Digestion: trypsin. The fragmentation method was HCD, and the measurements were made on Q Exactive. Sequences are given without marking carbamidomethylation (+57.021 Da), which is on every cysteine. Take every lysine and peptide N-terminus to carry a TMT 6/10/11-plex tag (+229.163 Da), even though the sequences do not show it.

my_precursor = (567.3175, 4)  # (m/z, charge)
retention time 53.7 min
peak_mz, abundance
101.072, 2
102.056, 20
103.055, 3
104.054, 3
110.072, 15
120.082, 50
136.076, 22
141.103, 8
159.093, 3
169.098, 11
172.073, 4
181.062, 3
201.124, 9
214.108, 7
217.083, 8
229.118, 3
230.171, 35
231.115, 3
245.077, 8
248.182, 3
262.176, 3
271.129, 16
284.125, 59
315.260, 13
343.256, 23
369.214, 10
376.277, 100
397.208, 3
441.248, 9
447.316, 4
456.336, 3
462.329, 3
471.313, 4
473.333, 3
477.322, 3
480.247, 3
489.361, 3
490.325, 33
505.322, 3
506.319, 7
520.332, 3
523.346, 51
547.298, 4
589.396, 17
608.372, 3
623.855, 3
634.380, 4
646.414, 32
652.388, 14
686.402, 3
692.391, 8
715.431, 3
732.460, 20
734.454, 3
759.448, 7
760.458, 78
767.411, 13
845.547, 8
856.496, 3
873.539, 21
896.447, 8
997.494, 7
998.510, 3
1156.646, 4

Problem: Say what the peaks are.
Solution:
376.277 → y1+
523.346 → y2+
262.176 → y2++
652.388 → y3+
767.411 → y4+
896.447 → y5+
997.494 → y6+
343.256 → b1+
490.325 → b2+
589.396 → b3+
646.414 → b4+
760.458 → b5+
873.539 → b6+
1156.646 → b9+
506.319 → y2-NH3+
634.380 → y3-H2O+
315.260 → a1+
462.329 → a2+
732.460 → a5+
845.547 → a6+
141.103 → internal-PA-CO
169.098 → internal-PA
172.073 → internal-GN
201.124 → internal-DI-CO
217.083 → internal-ED-CO
229.118 → internal-DI
245.077 → internal-ED
284.125 → internal-PAD
397.208 → internal-LPAD
102.056 → immonium E
120.082 → immonium F
230.171 → cleaved tag

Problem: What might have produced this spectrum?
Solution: {"LFVGNLPADITEDEFK": 0.99}